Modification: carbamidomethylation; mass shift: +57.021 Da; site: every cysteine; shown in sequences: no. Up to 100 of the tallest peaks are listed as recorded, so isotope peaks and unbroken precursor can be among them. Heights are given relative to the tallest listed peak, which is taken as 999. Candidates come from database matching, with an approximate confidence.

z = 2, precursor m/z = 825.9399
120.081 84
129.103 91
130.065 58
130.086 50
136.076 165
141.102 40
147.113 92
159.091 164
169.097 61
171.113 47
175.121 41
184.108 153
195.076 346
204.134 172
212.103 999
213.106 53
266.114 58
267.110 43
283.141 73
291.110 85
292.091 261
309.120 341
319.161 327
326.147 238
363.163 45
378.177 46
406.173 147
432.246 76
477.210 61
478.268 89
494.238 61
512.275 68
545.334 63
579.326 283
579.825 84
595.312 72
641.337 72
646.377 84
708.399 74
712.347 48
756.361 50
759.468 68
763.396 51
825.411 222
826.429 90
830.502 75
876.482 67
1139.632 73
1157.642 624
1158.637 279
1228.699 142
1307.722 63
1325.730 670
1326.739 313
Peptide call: NPNPAPTEALTLLN[Deamidated]GK 99%
Molecular formula: C72H119N19O25 | Monoisotopic mass: 1649.8625 Da | Mass error: +1.7 ppm | Backbone bonds with an ion: 11 of 15 | Precursor neutral mass: 1649.865 Da
Ion assignments: 147.113 (y1) | 204.134 (y2) | 319.161 (y3) | 432.246 (y4) | 545.334 (y5) | 646.377 (y6) | 759.468 (y7) | 830.502 (y8) | 1157.642 (y11) | 579.326 (y11²⁺) | 1325.730 (y13) | 212.103 (b2) | 326.147 (b3) | 494.238 (b5) | 129.103 (y1-H2O) | 130.086 (y1-NH3) | 1139.632 (y11-H2O) | 1307.722 (y13-H2O) | 195.076 (b2-NH3) | 309.120 (b3-NH3) | 406.173 (b4-NH3) | 477.210 (b5-NH3) | 184.108 (a2) | 141.102 (internal PA-CO) | 169.097 (internal PA) | 283.141 (internal NPA) | 512.275 (internal PTEAL) | 213.106 (b2 iso1) | 579.825 (y11²⁺ iso1) | 1158.637 (y11 iso1) | 1326.739 (y13 iso1)

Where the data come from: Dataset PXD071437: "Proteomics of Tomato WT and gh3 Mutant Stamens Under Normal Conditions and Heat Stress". Sample species: Solanum lycopersicum. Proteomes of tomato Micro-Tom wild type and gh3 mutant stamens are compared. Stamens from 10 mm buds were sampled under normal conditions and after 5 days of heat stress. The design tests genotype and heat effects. Conditions of this sample: strain: Micro-Tom; material: stamens from 10 mm floral buds. The sample was digested using trypsin. Spectrometer: Q Exactive.